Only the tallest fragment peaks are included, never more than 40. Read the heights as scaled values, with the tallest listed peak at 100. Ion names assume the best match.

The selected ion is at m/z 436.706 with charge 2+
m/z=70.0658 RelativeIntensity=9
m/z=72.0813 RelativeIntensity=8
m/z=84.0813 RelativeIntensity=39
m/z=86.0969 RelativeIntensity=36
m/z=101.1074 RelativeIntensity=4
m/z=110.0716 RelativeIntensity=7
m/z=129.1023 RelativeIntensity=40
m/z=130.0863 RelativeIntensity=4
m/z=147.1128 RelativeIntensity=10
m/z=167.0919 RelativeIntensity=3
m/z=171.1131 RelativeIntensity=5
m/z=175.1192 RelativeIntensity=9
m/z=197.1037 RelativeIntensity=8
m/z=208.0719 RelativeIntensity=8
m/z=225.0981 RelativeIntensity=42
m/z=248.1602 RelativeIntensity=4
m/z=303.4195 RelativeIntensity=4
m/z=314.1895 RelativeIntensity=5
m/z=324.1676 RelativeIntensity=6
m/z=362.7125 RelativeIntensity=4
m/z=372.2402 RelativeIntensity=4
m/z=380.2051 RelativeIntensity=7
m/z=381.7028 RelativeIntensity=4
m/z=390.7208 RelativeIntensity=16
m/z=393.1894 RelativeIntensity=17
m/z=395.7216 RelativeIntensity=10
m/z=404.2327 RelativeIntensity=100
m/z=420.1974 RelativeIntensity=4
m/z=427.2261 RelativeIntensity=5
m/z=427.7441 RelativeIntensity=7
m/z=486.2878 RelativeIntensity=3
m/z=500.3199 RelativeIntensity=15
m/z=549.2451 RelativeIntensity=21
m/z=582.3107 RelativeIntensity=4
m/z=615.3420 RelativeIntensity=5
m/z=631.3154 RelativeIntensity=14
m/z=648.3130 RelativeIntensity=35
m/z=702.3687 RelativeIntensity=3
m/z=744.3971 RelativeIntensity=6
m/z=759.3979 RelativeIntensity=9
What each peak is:
72.08 → immonium V
110.07 → immonium H
175.12 → y1
197.10 → a2
225.10 → b2
324.17 → b3
393.19 → y6++
420.20 → y3
549.25 → y4
648.31 → y5
Proposed peptide: SHVEC(pam)AR - very strong
Mods: propionamide on C5; Elemental formula: C34H57N13O12S; Monoisotopic mass: 871.3970 Da; Intensity explained: 29%; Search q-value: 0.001

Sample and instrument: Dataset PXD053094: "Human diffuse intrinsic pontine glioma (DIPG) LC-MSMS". Sample: Homo sapiens. Experimental condition: material: anti-Flag immunoprecipitate from whole-cell lysate; extract: Flag affinity pull-down, SDS-PAGE gel bands. The digesting enzyme was trypsin. Spectra were recorded on Q Exactive HF using HCD fragmentation.